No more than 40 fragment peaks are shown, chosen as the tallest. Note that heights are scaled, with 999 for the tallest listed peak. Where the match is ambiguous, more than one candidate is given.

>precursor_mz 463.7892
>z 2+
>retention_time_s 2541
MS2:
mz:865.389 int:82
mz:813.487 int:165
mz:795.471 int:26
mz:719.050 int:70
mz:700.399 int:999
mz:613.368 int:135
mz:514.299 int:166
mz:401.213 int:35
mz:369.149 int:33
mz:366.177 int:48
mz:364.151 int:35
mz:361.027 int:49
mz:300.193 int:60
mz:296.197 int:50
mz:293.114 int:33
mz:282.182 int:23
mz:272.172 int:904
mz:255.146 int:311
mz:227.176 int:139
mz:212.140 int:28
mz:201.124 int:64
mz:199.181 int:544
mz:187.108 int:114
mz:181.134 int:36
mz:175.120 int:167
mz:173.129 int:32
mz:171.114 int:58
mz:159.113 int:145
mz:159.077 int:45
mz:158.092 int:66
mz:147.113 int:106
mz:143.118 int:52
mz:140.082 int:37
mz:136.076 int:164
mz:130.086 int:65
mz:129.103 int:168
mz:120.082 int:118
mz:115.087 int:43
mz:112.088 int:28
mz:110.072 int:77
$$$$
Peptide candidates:
- ILSVIEPR - almost certain, 99%
Error: +4.5 ppm | Matched intensity: 76% | Bond coverage: 7 of 7 | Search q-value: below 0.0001 | From protein: FecR domain-containing protein (FUT82_09700, A0A0B7GVK9) | Protein positions: 492-499
What each peak is:
* 112.088 = imm(R-NH3)
* 158.092 = y1-NH3
* 159.113 = int SV-CO
* 173.129 = int LS-CO
* 175.120 = y1
* 187.108 = int SV
* 199.181 = a2
* 201.124 = int LS
* 227.176 = b2
* 255.146 = y2-NH3
* 272.172 = y2
* 282.182 = int LSV-H2O
* 296.197 = b3-H2O
* 300.193 = int LSV
* 401.213 = y3
* 514.299 = y4
* 613.368 = y5
* 700.399 = y6
* 795.471 = y7-H2O
* 813.487 = y7

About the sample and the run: Recorded for this sample: material: cell pellet. Peptides were generated by digestion with trypsin. Data acquired on Q Exactive.